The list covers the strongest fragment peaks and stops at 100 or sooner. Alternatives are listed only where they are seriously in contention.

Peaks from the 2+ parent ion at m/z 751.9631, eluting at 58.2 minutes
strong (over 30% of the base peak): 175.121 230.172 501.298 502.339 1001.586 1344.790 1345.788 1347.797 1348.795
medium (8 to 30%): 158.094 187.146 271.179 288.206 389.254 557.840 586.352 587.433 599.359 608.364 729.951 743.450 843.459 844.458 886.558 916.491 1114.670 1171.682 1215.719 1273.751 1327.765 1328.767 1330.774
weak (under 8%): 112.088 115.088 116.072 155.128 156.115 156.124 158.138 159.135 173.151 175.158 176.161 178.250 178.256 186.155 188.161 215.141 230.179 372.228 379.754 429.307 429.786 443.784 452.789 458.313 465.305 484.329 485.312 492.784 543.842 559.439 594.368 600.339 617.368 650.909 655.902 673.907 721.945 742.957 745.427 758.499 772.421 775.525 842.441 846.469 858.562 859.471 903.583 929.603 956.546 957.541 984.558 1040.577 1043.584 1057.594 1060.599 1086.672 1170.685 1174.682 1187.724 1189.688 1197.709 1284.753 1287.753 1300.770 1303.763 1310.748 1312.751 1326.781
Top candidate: (tmt)-K(tmt)GNQDLTIR
Confidence in the match: near certain
PTMs: a TMT 6/10/11-plex tag on the N-terminus and a TMT 6/10/11-plex tag on K1
Molecular formula: C59[13C]8H117N17[15N]2O19
Mass error: +8.9 ppm
Share of listed intensity explained: 53%
Cleavages seen: 8 of 8
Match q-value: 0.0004
Protein: Acriflavin resistance protein (Dhaf_4520, B8FWM3)
Protein positions: 221-229
Residues the ladder does not order: none
Fragment matches: 112.09 [imm. R-17], 158.09 [y1-17], 175.12 [y1], 187.15 [int(LT-28)], 215.14 [int(LT)], 230.17 [tag ion], 271.18 [y2-17], 288.21 [y2], 372.23 [y3-17], 389.25 [y3], 443.78 [b4^2], 484.33 [y4-18], 485.31 [y4-17], 492.78 [b5-17^2], 501.30 [b5^2], 502.34 [y4], 557.84 [b6^2], 559.44 [a1], 587.43 [b1], 599.36 [y5-18], 600.34 [y5-17], 608.36 [b7^2], 617.37 [y5], 655.90 [b8-18^2], 742.96 [prec-18^2], 743.45 [prec-17^2], 745.43 [y6], 758.50 [b3], 842.44 [y7-17], 858.56 [a4], 859.47 [y7], 886.56 [b4], 916.49 [y8], 984.56 [b5-17], 1001.59 [b5], 1086.67 [a6], 1114.67 [b6], 1187.72 [a7], 1197.71 [b7-18], 1215.72 [b7]

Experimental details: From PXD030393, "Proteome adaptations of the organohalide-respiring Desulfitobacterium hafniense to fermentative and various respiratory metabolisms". Sample source (organism): Desulfitobacterium hafniense DCB-2. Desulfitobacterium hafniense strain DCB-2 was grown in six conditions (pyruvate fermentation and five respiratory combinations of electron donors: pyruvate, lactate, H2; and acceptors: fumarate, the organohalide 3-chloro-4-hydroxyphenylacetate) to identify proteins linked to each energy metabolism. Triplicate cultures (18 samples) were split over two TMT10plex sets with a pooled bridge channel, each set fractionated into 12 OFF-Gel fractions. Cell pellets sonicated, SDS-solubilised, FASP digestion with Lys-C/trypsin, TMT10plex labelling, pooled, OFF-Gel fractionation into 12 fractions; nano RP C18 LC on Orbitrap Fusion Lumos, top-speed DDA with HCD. The enzyme used for digestion was trypsin. Data were collected with HCD fragmentation on Orbitrap Fusion Lumos.